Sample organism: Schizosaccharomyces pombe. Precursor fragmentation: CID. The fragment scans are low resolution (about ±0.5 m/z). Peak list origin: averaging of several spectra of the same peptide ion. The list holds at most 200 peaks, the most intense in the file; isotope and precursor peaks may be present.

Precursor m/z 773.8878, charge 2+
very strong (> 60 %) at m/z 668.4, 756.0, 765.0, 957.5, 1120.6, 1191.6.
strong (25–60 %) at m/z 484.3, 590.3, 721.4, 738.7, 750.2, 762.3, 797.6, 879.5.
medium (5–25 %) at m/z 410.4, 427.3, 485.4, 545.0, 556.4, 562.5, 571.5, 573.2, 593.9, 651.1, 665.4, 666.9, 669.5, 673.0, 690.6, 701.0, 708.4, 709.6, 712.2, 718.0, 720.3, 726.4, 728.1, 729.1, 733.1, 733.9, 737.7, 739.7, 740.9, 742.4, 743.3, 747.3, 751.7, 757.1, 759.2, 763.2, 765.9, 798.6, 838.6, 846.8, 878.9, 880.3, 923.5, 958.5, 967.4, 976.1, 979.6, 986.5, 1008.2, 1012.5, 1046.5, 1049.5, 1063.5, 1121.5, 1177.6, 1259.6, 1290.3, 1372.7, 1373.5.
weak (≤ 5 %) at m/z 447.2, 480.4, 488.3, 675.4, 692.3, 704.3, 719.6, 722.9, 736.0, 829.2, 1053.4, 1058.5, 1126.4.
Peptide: GAQVAYC(cam)EPSPVLR (prob. 99%)
Molecular formula: C67H107N19O21S
Calculated mass: 1545.7610 Da
Intensity explained: 50%
Peak annotations:
| m/z | ion |
|---|---|
| 427.3 | b5 |
| 484.3 | y4 |
| 485.4 | y4 isotope |
| 571.5 | y5 |
| 573.2 | b6-NH3 |
| 590.3 | b6 |
| 668.4 | y6 |
| 669.5 | y6 isotope |
| 765.0 | p-H2O++ |
| 797.6 | y7 |
| 798.6 | y7 isotope |
| 879.5 | b8 |
| 957.5 | y8 |
| 958.5 | y8 isotope |
| 1046.5 | b10-NH3 |
| 1063.5 | b10 |
| 1120.6 | y9 |
| 1121.5 | y9 isotope |
| 1191.6 | y10 |
| 1259.6 | b12 |
| 1372.7 | b13 |
| 1373.5 | b13 isotope |